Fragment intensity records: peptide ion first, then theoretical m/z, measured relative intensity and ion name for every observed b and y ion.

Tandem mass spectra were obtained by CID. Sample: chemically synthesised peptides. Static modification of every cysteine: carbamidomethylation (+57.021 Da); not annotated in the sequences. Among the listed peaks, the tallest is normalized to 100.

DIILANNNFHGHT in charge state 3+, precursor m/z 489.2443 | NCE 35
229.118	12	b2
342.202	8	b3
413.683	11	y7++
455.286	5	b4
470.705	4	y8++
506.223	24	y9++
526.324	2	b5
562.765	31	y10++
619.307	100	y11++

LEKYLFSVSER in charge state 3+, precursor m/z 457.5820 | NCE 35
175.119	4	y1
196.100	1	y3++
243.134	13	b2
245.635	8	y4++
289.151	15	y5++
304.162	8	y2
324.192	3	b5++
362.685	13	y6++
371.229	3	b3
391.194	100	y3
397.726	37	b6++
419.227	2	y7++
441.242	21	b7++
490.262	45	y4
500.759	2	y8++
534.292	4	b4
564.806	65	y9++
577.294	67	y5
598.814	3	b10++
629.327	27	y10++
647.376	13	b5
724.362	5	y6
794.445	17	b6
881.477	9	b7

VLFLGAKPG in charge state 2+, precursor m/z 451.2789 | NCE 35
173.092	29	y2
213.160	40	b2
301.187	9	y3
345.203	33	y7++
360.228	48	b3
372.224	12	y4
401.745	2	y8++
413.763	3	b8++
429.246	100	y5
473.312	45	b4
530.334	10	b5
542.330	37	y6
601.371	18	b6
689.398	100	y7
729.466	51	b7
802.482	2	y8

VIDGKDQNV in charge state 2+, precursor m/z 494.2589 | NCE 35
213.160	27	b2
232.129	2	y2
328.187	6	b3
388.183	2	y7++
435.719	20	b8++
444.725	6	y8++
513.303	1	b5
660.331	9	y6
756.389	5	b7
775.358	100	y7
870.432	3	b8
888.442	2	y8

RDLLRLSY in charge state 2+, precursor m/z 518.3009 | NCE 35
182.081	33	y1
269.113	33	y2
272.135	53	b2
327.706	100	b5++
384.248	27	b6++
385.219	20	b3
427.764	67	b7++
498.303	40	b4
538.298	13	y4
651.382	20	y5
764.466	100	y6
854.521	13	b7
879.493	33	y7

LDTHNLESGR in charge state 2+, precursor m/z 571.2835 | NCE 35
229.118	1	b2
232.140	1	y2
319.172	12	y3
406.704	26	y7++
412.201	2	b7++
448.215	27	y4
457.228	100	y8++
467.225	7	b4
514.741	16	y9++
561.299	17	y5
581.268	4	b5
675.342	45	y6
694.352	7	b6
812.401	9	y7
823.394	8	b7
910.427	1	b8
913.449	4	y8